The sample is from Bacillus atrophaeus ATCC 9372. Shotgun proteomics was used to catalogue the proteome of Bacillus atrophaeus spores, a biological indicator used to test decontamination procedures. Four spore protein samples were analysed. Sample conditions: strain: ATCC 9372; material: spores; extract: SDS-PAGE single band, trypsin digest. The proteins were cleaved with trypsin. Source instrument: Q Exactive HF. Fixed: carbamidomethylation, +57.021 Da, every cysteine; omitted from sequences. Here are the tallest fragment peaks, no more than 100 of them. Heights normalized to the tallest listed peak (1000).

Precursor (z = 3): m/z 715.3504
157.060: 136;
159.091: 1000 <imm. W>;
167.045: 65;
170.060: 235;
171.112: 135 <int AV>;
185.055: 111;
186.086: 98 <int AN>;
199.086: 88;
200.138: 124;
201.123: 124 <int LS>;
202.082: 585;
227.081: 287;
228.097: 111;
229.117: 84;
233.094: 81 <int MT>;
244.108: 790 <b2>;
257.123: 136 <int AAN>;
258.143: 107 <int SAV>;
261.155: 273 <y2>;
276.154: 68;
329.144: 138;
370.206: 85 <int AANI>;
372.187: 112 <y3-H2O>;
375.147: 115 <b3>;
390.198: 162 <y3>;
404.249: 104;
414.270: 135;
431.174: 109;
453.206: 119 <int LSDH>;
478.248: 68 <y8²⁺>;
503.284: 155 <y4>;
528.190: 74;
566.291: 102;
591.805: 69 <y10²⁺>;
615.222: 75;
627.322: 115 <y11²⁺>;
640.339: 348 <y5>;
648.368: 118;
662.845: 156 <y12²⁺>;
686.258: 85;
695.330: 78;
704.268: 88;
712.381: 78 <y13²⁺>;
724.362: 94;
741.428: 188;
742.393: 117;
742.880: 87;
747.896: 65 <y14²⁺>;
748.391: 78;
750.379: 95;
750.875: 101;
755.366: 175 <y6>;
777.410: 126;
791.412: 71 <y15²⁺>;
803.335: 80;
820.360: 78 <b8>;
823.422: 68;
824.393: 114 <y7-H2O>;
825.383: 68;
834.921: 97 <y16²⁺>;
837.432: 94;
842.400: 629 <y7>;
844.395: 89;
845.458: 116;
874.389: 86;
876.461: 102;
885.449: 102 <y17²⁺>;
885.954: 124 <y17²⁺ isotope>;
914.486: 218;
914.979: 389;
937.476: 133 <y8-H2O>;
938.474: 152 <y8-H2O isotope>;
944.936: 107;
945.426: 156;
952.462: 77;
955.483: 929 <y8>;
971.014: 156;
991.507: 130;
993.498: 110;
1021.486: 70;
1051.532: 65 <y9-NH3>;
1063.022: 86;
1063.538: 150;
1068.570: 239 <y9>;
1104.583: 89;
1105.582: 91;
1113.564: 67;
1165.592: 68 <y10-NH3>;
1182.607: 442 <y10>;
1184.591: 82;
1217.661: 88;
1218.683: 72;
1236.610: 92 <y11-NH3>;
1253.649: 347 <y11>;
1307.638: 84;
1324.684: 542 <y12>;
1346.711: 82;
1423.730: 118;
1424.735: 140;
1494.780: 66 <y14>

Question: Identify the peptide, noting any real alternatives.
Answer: WGMTSSAVAANILSDHIENK 99%

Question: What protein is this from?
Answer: Rieske [2Fe-2S] oxygenase (BATR1942_02845, A0ABM5LUR7), residues 365 to 384.

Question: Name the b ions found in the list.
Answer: b2, b3 and b8.

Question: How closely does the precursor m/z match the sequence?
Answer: With a calculated m/z of 715.3529, the error comes to -3.5 ppm.

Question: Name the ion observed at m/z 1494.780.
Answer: That's y14 at m/z 1494.780, in other words the last 14 residues (AVAANILSDHIENK), charge 1+.